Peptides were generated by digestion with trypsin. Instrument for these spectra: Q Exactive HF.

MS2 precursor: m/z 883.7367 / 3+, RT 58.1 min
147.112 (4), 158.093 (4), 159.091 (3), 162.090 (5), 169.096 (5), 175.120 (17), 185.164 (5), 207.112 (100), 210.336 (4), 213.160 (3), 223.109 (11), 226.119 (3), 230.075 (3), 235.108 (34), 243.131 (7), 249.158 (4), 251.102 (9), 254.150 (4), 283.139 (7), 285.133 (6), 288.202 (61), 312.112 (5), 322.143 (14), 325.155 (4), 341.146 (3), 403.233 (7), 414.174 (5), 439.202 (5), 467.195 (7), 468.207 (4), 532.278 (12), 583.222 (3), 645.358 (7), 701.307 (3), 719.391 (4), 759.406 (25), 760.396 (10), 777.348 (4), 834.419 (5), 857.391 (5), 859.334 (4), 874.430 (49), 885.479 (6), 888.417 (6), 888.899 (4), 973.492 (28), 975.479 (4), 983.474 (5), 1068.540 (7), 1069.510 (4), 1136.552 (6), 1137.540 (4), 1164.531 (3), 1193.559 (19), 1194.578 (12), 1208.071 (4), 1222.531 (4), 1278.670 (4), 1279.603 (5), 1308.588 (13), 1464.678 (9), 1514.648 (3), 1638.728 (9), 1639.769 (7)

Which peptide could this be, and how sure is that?
* SFSYIEFHC(+71.04)GVDGYVDNIEDLR (confidence 0.85)

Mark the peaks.
175.12: y1 +R; 288.20: y2 +L; 403.23: y3 +D; 532.28: y4 +E; 645.36: y5 +I; 759.41: y6 +N; 874.43: y7 +D; 973.49: y8 +V; 1136.55: y9 +Y; 1193.56: y10 +G; 1308.59: y11 +D; 1464.68: y13 +GV; 1638.73: y14 +C(+71.04); 888.42: y15++ +H; 1164.53: y19++; 1208.07: y20++ +S; 235.11: b2 +SF; 322.14: b3 +S; 158.09: y1-NH3; 857.39: y7-NH3; 467.20: b4-H2O; 207.11: a2; 223.11: internal SY-CO; 230.08: internal DN; 251.10: internal SY; 285.13: internal FH; 312.11: internal HC(+71.04); 468.21: internal HC(+71.04)GV

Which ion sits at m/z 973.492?
m/z 973.492 = y8; the last 8 residues (VDNIEDLR), charge 1+.